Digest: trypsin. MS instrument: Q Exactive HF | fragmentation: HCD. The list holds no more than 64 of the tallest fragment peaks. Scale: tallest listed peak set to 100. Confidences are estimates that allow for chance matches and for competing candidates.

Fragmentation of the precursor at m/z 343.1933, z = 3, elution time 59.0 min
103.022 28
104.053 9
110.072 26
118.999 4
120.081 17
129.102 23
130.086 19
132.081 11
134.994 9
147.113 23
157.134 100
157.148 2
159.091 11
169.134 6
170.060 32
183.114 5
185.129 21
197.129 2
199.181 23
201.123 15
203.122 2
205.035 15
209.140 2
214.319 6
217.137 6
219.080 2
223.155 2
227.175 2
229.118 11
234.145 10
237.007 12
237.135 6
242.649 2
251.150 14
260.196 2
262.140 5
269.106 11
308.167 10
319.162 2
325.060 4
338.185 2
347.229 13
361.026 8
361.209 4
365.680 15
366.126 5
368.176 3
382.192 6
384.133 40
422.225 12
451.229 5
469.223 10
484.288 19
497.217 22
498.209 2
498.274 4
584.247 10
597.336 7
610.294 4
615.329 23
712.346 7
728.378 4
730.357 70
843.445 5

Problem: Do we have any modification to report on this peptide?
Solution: None.

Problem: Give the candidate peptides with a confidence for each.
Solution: ALIDMHLSK [99%]

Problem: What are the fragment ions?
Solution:
immonium M	104.05
immonium H	110.07
y1-H2O+	129.10
y1-NH3+	130.09
y1+	147.11
a2+	157.13
LS-H2O internal	183.11
b2+	185.13
LI-CO internal	199.18
LS internal	201.12
HL-CO internal	223.16
LI internal	227.18
ID internal	229.12
y2+	234.15
y4++	242.65
HL internal	251.15
MH internal	269.11
y5++	308.17
HLS internal	338.19
y3+	347.23
y6++	365.68
MHL internal	382.19
DMH internal	384.13
y7++	422.23
MHLS internal	469.22
y4+	484.29
IDMH internal	497.22
y5+	615.33
y6-H2O+	712.35
y6+	730.36
y7+	843.45

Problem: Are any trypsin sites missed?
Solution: No missed cleavages.

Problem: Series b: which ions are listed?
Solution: b2.

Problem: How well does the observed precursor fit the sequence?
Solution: The deviation from the calculated m/z of 343.1917 is +4.7 ppm.